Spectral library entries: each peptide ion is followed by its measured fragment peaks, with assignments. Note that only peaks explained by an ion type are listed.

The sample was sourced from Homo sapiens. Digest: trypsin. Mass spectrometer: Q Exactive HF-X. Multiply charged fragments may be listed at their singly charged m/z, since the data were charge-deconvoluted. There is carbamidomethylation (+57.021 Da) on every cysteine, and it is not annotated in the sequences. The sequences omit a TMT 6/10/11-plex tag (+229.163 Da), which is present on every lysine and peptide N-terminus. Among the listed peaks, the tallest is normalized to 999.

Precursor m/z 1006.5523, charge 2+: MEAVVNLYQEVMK
BEGIN PEAKS
'136.076' '128' (imm Y)
'228.134' '42' (internal NL)
'230.170' '999' (cleaved tag)
'292.129' '49' (internal YQ)
'333.216' '161' (a1)
'361.210' '236' (b1)
'376.276' '579' (y1)
'462.258' '93' (a2)
'490.254' '520' (b2)
'507.317' '448' (y2)
'533.296' '125' (a3)
'561.291' '815' (b3)
'606.386' '256' (y3)
'632.364' '177' (a4)
'660.360' '841' (b4)
'731.434' '41' (a5)
'735.428' '178' (y4)
'759.429' '464' (b5)
'846.465' '46' (y5-NH3)
'863.486' '240' (y5)
'873.471' '555' (b6)
'958.561' '47' (a7)
'986.557' '208' (b7)
'1026.551' '263' (y6)
'1139.635' '111' (y7)
'1149.619' '138' (b8)
'1253.678' '290' (y8)
'1277.677' '66' (b9)
'1352.745' '161' (y9)
'1406.717' '130' (b10)
'1451.811' '40' (y10)
'1505.783' '93' (b11)
'2012.099' '647' (precursor)
END PEAKS
Confidence: 99%

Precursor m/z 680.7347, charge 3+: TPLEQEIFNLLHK
BEGIN PEAKS
'101.071' '64' (imm Q)
'102.055' '108' (imm E)
'110.071' '168' (imm H)
'120.081' '253' (imm F)
'183.149' '24' (internal PL-CO)
'200.139' '26' (internal NL-CO)
'211.144' '18' (internal PL)
'228.134' '28' (internal NL)
'230.170' '335' (cleaved tag)
'234.124' '18' (internal FN-CO)
'240.098' '55' (internal EQ-H2O)
'258.109' '123' (internal EQ)
'261.159' '21' (internal IF)
'262.119' '108' (internal FN)
'303.223' '53' (a1)
'331.218' '178' (b1)
'340.187' '38' (internal PLE)
'375.203' '62' (internal IFN)
'376.276' '530' (y1)
'387.151' '18' (internal EQE)
'468.245' '26' (internal PLEQ)
'495.323' '20' (y2-H2O)
'513.335' '999' (y2)
'513.359' '24' (a3)
'541.355' '275' (b3)
'597.288' '32' (internal PLEQE)
'626.419' '348' (y3)
'642.403' '30' (a4)
'670.397' '460' (b4)
'739.504' '96' (y4)
'770.462' '23' (a5)
'798.456' '297' (b5)
'853.546' '129' (y5)
'899.504' '73' (a6)
'909.482' '31' (b6-H2O)
'927.499' '756' (b6)
'1000.615' '117' (y6)
'1012.588' '42' (a7)
'1040.583' '231' (b7)
'1187.653' '54' (b8)
'1301.693' '95' (b9)
'1414.778' '44' (b10)
END PEAKS
Confidence: 99%

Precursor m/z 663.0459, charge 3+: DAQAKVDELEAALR
BEGIN PEAKS
'102.055' '25' (imm E)
'112.087' '23' (imm R-NH3)
'158.092' '48' (y1-NH3)
'175.119' '309' (y1)
'230.170' '251' (cleaved tag)
'271.175' '36' (y2-NH3)
'345.197' '92' (b1)
'388.240' '19' (a2)
'416.234' '32' (b2)
'430.277' '97' (y4)
'544.293' '52' (b3)
'615.330' '27' (b4)
'672.404' '40' (y6)
'801.447' '130' (y7)
'972.587' '86' (b5)
'1015.542' '36' (y9)
'1043.661' '22' (a6)
'1071.656' '45' (b6)
'1186.684' '199' (b7)
'1287.729' '25' (a8)
'1315.727' '165' (b8)
'1400.814' '20' (a9)
'1428.812' '83' (b9)
'1443.836' '33' (y11)
'1529.860' '40' (a10)
'1557.853' '193' (b10)
'1628.891' '138' (b11)
'1642.933' '115' (y13)
'1699.928' '83' (b12)
'1987.122' '999' (precursor)
END PEAKS
Confidence: 99%

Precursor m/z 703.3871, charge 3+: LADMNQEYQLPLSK
BEGIN PEAKS
'101.071' '83' (imm Q)
'102.055' '56' (imm E)
'104.053' '94' (imm M)
'136.076' '440' (imm Y)
'230.170' '777' (cleaved tag)
'343.254' '78' (b1)
'376.276' '487' (y1)
'414.291' '84' (b2)
'463.308' '393' (y2)
'529.319' '382' (b3)
'576.392' '157' (y3)
'660.359' '231' (b4)
'673.445' '999' (y4)
'774.401' '295' (b5)
'786.530' '86' (y5)
'874.464' '38' (a6)
'902.460' '210' (b6)
'1003.507' '59' (a7)
'1014.478' '78' (b7-NH3)
'1031.503' '385' (b7)
'1077.653' '44' (y7)
'1194.568' '75' (b8)
'1322.626' '49' (b9)
END PEAKS
Confidence: 99%

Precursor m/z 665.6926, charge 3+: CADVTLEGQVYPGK
BEGIN PEAKS
'101.071' '66' (imm Q)
'102.055' '115' (imm E)
'136.076' '186' (imm Y)
'230.170' '666' (cleaved tag)
'376.276' '577' (y1)
'433.298' '233' (y2)
'530.350' '999' (y3)
'576.266' '251' (b3)
'675.334' '214' (b4)
'693.415' '279' (y4)
'758.372' '371' (b5-H2O)
'776.382' '473' (b5)
'871.456' '97' (b6-H2O)
'889.468' '215' (b6)
'1018.512' '83' (b7)
'1075.533' '68' (b8)
'1203.590' '76' (b9)
END PEAKS
Confidence: 99%